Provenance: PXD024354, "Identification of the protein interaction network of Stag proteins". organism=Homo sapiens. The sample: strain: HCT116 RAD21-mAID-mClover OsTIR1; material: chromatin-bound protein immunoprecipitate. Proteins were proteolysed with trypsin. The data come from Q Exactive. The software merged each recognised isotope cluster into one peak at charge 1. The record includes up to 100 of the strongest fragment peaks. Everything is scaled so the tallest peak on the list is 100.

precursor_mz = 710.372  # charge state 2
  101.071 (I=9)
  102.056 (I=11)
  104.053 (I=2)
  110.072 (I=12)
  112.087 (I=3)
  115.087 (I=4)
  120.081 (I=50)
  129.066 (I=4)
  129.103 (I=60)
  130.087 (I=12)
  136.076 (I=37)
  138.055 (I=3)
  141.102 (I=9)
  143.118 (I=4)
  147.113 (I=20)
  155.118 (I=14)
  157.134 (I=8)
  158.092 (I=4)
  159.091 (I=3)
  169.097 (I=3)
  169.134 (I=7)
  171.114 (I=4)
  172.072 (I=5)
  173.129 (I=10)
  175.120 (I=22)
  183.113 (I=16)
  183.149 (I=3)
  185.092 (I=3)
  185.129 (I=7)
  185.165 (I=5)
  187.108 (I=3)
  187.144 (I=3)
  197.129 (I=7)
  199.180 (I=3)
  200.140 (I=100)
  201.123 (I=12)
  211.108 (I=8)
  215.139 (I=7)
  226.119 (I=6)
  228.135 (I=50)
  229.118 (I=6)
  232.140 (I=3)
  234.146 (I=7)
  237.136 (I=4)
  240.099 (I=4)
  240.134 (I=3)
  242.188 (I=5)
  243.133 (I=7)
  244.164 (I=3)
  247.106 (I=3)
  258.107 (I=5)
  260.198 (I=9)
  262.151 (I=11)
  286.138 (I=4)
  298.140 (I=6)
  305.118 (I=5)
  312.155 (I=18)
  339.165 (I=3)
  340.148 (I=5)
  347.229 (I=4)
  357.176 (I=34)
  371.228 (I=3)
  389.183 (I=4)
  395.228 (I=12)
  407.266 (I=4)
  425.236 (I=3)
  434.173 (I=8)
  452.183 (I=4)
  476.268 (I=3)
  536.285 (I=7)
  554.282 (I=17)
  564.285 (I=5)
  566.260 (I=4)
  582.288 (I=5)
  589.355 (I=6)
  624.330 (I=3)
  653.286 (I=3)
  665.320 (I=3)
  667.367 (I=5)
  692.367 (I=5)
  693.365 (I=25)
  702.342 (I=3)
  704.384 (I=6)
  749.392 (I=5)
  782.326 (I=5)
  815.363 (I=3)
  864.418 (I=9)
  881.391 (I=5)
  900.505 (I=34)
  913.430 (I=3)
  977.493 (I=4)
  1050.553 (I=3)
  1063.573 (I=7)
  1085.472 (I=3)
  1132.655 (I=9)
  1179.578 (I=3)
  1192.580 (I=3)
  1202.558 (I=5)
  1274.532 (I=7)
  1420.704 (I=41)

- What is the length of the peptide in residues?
  Residues: 12.

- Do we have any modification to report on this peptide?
  No, nothing to report.

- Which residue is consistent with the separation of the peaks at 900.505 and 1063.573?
  The gap equals 163.068 and corresponds to tyrosine (Y), which has a residue mass of 163.063.

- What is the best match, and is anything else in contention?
  NIEYPVDLEISK (99%)

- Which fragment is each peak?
  - immonium E, 102.056
- y1-H2O, 129.103
- y1-NH3, 130.087
- immonium Y, 136.076
- y1, 147.113
- a2, 200.140
- b2-NH3, 211.108
- b2, 228.135
- y2, 234.146
- int(PVD), 312.155
- b3-H2O, 339.165
- b3-NH3, 340.148
- y3, 347.229
- b3, 357.176
- y4, 476.268
- int(PVDLE), 554.282
- y5, 589.355
- int(PVDLEI), 667.367
- y6, 704.384
- y8, 900.505
- y9, 1063.573